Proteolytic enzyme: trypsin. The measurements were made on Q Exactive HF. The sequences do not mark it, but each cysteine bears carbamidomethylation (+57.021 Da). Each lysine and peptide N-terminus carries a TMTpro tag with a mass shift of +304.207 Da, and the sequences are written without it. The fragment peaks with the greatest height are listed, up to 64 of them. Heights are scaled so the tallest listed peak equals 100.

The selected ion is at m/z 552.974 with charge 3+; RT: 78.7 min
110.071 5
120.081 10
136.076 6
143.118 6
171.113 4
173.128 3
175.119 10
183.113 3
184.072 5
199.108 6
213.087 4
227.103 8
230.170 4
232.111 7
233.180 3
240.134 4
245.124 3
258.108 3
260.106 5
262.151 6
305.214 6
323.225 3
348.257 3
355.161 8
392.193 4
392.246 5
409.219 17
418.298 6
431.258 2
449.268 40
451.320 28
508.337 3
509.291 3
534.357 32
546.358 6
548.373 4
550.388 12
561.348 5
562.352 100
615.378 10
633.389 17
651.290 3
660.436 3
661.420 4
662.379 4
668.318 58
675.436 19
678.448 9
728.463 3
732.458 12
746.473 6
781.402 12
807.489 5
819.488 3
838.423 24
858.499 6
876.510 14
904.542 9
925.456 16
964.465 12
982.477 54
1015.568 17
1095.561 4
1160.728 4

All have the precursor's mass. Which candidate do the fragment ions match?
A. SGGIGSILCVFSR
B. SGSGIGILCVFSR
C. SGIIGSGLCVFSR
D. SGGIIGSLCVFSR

C, sequence SGIIGSGLCVFSR.

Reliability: very high
Peaks accounted for: 175.119 [y1], 262.151 [y2], 409.219 [y3], 668.318 [y5], 781.402 [y6], 838.423 [y7], 925.456 [y8], 982.477 [y9], 1095.561 [y10], 392.246 [b1], 449.268 [b2], 562.352 [b3], 675.436 [b4], 732.458 [b5], 819.488 [b6], 876.510 [b7], 245.124 [y2-17], 392.193 [y3-17], 651.290 [y5-17], 964.465 [y9-18], 431.258 [b2-18], 858.499 [b7-18], 534.357 [a3], 143.118 [int. GI-28], 171.113 [int. GI], 232.111 [int. CV-28], 260.106 [int. CV], 120.081 [Imm-F], 305.214 [whole tag]